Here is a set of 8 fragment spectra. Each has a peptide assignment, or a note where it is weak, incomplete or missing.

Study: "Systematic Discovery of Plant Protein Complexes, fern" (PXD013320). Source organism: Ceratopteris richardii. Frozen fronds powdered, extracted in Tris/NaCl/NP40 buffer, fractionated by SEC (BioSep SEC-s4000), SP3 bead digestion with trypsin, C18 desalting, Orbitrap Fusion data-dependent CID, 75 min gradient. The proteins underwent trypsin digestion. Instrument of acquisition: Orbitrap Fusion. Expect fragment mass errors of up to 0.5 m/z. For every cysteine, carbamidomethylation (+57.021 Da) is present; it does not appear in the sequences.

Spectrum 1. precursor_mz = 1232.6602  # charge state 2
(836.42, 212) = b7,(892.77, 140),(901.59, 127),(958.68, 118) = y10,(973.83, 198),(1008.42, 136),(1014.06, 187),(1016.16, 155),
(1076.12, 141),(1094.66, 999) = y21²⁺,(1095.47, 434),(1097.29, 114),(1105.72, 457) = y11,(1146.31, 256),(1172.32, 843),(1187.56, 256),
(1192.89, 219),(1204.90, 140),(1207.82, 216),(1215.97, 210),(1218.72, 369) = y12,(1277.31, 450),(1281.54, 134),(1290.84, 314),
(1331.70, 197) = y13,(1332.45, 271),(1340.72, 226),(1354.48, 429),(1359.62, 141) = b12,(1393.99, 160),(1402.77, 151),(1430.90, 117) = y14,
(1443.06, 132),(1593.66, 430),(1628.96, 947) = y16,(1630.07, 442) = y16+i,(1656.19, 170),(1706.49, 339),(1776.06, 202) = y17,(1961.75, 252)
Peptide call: LYPAEDFPTVLIFATGTGISPVR
Est. probability: 90%
Alternatives: n/a
Matched intensity: 37%
Protein match: FAD-binding FR-type domain-containing protein (KP509_08G048700, A0A8T2UAA9)
Stretches of unproven order: L1-Y2, P3-D6, P8-T9, A14-R23

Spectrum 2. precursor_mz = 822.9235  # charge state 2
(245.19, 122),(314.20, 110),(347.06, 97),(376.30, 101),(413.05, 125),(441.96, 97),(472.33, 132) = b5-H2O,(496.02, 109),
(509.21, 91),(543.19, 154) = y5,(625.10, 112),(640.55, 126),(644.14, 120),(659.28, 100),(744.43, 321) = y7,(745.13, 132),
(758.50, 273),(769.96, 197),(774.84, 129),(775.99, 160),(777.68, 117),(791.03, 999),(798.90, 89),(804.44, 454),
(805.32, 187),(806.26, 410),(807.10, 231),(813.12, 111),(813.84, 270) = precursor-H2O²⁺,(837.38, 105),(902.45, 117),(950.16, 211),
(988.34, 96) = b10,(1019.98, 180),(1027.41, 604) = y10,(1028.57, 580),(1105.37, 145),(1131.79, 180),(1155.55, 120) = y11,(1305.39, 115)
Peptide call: M[Oxidation]LGATKPADSNPGTIR
Est. probability: 90%
Alternatives: n/a
Matched intensity: 21%
Protein match: Nucleoside diphosphate kinase (KP509_09G039900, A0A8T2U1Y9)
Stretches of unproven order: M1-T5, P7-D9, P12-R16

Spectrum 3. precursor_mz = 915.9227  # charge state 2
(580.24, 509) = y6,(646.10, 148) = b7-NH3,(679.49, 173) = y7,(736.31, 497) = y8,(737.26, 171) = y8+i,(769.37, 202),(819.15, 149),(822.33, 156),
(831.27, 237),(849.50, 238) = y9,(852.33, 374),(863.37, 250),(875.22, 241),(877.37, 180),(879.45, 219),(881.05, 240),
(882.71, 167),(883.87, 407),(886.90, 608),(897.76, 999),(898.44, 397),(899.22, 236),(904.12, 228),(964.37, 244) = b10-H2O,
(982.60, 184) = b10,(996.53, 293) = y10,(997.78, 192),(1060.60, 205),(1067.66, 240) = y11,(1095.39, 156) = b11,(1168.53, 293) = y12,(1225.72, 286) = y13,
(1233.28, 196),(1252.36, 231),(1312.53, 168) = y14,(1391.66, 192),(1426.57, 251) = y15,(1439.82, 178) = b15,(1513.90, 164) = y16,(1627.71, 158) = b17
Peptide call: AVM[Oxidation]SNSGTAM[Oxidation]LGVGMSTGK
Est. probability: 99%
Alternatives: n/a
Matched intensity: 41%
Stretches of unproven order: A1-M3, G14-M15, S16-T17, G18-K19

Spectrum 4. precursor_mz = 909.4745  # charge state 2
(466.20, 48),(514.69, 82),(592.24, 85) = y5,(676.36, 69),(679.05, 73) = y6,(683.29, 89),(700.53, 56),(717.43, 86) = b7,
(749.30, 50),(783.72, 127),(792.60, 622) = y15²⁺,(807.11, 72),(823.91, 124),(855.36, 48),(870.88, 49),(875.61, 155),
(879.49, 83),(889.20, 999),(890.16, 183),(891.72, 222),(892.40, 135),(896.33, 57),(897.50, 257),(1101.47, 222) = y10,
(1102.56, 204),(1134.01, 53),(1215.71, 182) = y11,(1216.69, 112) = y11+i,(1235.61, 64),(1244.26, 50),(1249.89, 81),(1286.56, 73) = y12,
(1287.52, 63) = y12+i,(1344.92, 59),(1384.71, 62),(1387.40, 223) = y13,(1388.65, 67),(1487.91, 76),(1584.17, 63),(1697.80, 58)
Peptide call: FSPVTANPIIVSGSWDK
Est. probability: 99%
Alternatives: n/a
Matched intensity: 32%
Protein match: Guanine nucleotide-binding protein subunit beta-like protein (KP509_34G016800, A0A8T2QJ00)
Stretches of unproven order: F1-S2, P3-V4, P8-V11, G13-K17

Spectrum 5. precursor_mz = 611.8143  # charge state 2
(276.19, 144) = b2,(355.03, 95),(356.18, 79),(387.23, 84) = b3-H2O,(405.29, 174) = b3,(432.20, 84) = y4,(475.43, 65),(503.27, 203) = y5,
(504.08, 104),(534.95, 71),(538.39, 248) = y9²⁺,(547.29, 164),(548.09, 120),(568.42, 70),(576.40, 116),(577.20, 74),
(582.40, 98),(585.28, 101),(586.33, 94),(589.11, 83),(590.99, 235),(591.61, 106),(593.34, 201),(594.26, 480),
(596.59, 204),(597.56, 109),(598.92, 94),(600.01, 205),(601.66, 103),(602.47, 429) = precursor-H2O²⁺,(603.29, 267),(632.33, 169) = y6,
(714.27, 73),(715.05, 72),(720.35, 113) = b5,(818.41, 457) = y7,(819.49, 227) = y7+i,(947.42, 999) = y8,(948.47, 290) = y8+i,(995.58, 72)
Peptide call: FKEWEASGIR
Est. probability: 99%
Alternatives: n/a
Matched intensity: 50%
Protein match: FAD-binding FR-type domain-containing protein (KP509_08G048700, A0A8T2UAA9)
Stretches of unproven order: S7-R10

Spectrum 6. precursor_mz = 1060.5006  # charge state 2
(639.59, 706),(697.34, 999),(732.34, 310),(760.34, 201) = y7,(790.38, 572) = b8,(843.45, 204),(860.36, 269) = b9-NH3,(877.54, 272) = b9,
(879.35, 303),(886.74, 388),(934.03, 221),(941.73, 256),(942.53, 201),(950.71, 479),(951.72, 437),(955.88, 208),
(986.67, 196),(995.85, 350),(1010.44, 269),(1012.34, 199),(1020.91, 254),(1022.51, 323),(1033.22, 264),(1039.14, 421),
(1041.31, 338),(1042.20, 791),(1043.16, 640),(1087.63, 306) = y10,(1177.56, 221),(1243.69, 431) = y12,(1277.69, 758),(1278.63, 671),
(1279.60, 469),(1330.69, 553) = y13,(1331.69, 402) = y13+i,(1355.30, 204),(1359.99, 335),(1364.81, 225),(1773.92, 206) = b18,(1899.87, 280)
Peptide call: [Acetyl]-SSSEGSNVSGVDLVENAVAEK
Est. probability: 90%
Alternatives: n/a
Matched intensity: 21%
Protein match: Reticulon-like protein (KP509_02G059800, A0A8T2VEH4)
Stretches of unproven order: S1-V8, G10-V11, D12-V14, E15-V18, A19-K21

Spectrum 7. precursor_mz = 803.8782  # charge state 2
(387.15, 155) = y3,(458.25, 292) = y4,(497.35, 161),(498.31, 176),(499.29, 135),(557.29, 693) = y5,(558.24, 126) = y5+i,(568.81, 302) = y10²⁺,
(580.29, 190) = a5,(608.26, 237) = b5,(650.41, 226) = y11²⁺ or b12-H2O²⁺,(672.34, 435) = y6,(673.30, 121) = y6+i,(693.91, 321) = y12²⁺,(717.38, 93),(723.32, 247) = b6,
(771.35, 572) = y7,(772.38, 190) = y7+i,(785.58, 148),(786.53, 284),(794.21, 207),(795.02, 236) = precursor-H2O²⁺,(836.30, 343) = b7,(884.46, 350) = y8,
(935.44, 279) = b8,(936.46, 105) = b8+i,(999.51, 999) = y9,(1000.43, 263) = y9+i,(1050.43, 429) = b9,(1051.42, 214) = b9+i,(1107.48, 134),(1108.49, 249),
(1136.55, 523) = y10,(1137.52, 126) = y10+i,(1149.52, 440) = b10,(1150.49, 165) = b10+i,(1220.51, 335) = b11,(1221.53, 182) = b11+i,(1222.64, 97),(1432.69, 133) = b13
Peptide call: GYSYHDIVDVAPDR
Est. probability: 99%
Alternatives: n/a
Matched intensity: 85%
Protein match: Acireductone dioxygenase (KP509_16G065600, A0A8T2T361)
Stretches of unproven order: G1-Y2, S3-Y4, P12-D13

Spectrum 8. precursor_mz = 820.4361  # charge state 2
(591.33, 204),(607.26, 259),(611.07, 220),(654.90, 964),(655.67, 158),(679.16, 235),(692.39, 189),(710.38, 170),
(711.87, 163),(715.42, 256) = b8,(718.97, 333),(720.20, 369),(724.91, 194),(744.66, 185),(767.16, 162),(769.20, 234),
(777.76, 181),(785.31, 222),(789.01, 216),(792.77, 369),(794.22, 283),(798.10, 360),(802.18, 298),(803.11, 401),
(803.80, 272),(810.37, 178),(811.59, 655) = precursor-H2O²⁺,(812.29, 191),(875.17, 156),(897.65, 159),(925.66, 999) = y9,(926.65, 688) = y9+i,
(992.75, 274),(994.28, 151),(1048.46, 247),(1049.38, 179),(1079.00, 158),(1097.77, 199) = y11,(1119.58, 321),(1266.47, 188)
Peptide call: SQAAANGDPPLTLSGLK
Est. probability: 60%
Alternatives: n/a